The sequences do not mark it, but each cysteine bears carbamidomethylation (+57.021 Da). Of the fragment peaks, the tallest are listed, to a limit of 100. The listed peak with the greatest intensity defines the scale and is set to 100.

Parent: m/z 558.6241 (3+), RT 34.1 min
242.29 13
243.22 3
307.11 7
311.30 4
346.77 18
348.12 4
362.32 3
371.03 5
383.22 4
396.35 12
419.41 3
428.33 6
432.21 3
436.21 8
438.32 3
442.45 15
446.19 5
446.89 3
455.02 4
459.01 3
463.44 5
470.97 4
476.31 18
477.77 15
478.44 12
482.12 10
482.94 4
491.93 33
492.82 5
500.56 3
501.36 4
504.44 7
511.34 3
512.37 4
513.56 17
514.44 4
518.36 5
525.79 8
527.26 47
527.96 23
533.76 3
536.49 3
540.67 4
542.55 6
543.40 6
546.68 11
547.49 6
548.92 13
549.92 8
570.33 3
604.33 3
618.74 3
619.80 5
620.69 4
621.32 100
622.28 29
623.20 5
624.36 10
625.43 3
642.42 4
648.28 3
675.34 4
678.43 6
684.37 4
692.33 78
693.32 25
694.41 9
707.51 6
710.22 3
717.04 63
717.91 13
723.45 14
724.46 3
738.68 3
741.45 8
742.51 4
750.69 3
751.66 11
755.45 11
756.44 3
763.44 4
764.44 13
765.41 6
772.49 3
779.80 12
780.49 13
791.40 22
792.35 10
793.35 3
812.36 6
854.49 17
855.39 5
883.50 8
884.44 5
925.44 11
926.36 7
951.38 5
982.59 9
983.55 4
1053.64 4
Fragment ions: 307.11 = y2 +CK, 436.21 = y3 +E, 621.32 = y5 +GQ, 692.33 = y6 +A, 346.77 = y6^2, 791.40 = y7 +V, 396.35 = y7^2, 951.38 = y8 +C, 476.31 = y8^2, 525.79 = y9^2 +V, 717.04 = y13^2, 242.29 = b2 +LK, 438.32 = b4 +PV, 624.36 = b6 +GE, 723.45 = b7 +V, 883.50 = b8 +C, 442.45 = b8^2, 982.59 = b9 +V, 491.93 = b9^2, 1053.64 = b10 +A, 527.26 = b10^2, 684.37 = b13^2 +GQE, 764.44 = b14^2 +C, 755.45 = b14-H2O^2, 622.28 = y5+i, 625.43 = b6+i, 693.32 = y6+i, 724.46 = b7+i, 792.35 = y7+i, 884.44 = b8+i, 983.55 = b9+i
Match: LKPVGEVCVAGQECK [99%]
Formula: C70H120N20O23S2 | Calculated monoisotopic mass: 1672.8277 Da | Stretches of unproven order: L1-K2, P3-V4, G5-E6, G11-Q12

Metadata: Digestion was done with trypsin. Acquisition details: instrument Orbitrap Fusion, fragmentation CID. Low-resolution MS/MS; allow 0.5 m/z on fragment masses.